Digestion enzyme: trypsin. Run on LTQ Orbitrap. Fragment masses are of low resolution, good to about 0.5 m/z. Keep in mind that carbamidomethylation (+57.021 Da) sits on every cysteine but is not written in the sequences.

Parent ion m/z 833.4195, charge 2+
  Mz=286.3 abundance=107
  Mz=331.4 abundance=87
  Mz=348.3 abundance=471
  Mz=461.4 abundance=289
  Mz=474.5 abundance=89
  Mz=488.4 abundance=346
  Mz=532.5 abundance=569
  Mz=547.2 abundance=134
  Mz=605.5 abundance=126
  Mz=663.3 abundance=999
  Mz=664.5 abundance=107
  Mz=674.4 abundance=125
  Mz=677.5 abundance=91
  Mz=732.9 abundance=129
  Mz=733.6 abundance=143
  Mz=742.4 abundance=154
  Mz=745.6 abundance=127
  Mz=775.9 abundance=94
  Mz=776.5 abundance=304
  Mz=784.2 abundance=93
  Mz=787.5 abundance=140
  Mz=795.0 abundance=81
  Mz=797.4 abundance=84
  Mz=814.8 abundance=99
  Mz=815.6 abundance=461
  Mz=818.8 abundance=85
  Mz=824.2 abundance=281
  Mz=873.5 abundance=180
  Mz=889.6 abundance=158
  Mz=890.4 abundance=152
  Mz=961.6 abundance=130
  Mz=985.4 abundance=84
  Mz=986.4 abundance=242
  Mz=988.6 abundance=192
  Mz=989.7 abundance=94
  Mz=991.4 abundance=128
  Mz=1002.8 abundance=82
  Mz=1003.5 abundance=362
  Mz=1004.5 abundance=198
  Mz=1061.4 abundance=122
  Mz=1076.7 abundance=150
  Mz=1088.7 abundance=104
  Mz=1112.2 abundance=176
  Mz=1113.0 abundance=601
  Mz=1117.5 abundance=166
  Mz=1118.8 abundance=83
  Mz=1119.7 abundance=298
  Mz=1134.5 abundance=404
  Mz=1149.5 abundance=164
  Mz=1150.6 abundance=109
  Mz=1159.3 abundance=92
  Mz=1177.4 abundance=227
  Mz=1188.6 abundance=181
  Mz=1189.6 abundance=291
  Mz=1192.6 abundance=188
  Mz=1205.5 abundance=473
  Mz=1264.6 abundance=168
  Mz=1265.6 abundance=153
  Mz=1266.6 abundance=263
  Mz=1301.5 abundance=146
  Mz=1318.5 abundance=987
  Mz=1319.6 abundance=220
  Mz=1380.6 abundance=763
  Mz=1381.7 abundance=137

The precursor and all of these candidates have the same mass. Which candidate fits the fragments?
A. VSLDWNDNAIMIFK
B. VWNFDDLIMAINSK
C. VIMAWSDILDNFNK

Answer: B

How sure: secure, 99%
Peak assignments: 286.3 -> b2 | 348.3 -> y3 | 461.4 -> y4 | 532.5 -> y5 | 547.2 -> b4 | 663.3 -> y6 | 776.5 -> y7 | 784.2 -> y13²⁺ | 824.2 -> parent-H2O²⁺ | 889.6 -> y8 | 985.4 -> b8-H2O | 986.4 -> b8-NH3 or y9-H2O | 1003.5 -> b8 | 1117.5 -> b9-NH3 | 1119.7 -> y10 | 1134.5 -> b9 | 1188.6 -> b10-NH3 | 1205.5 -> b10 | 1266.6 -> y11 | 1318.5 -> b11 | 1319.6 -> b11+i | 1380.6 -> y12 | 1381.7 -> y12+i